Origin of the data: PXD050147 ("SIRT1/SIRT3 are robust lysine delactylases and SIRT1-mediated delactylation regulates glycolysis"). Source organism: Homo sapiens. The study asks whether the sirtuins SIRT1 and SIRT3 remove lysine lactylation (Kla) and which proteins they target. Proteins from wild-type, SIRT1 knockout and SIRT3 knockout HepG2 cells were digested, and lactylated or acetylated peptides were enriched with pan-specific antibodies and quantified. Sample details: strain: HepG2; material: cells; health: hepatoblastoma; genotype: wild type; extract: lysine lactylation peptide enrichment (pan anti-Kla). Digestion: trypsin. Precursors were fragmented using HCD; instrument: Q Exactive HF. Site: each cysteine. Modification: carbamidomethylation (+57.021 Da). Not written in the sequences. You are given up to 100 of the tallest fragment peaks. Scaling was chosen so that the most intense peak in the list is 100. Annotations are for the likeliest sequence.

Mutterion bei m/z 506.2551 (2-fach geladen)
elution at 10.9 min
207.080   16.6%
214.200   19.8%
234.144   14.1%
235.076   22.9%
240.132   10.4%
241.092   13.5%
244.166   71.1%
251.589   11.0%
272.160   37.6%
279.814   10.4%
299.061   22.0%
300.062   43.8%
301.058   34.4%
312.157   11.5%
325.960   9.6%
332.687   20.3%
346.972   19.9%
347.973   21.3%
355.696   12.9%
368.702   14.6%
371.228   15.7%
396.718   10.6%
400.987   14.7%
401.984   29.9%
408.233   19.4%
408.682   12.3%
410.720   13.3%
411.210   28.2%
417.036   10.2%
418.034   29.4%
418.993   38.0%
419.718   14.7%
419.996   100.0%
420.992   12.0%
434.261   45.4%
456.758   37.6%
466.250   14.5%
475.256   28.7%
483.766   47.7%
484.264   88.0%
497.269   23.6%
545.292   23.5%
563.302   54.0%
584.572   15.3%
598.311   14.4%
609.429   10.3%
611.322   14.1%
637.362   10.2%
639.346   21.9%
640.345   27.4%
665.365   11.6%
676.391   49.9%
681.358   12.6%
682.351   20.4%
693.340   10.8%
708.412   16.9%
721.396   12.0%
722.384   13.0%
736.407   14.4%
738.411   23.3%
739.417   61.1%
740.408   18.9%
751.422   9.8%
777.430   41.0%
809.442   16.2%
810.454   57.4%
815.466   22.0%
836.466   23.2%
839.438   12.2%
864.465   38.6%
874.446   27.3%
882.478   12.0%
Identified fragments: 234.14 = y2, 434.26 = y3, 563.30 = y4, 676.39 = y5, 777.43 = y6, 864.47 = y7, 235.08 = b2, 545.29 = y4-18, 207.08 = a2
Best candidate: M(ox)STLEK(lac)SK
Estimated probability: 90%
Modified residues: oxidation on M1 and lactylation on K6
Cleavages seen: 6 of 7
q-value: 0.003
Organism: Homo sapiens
Stretches of unproven order: S7-K8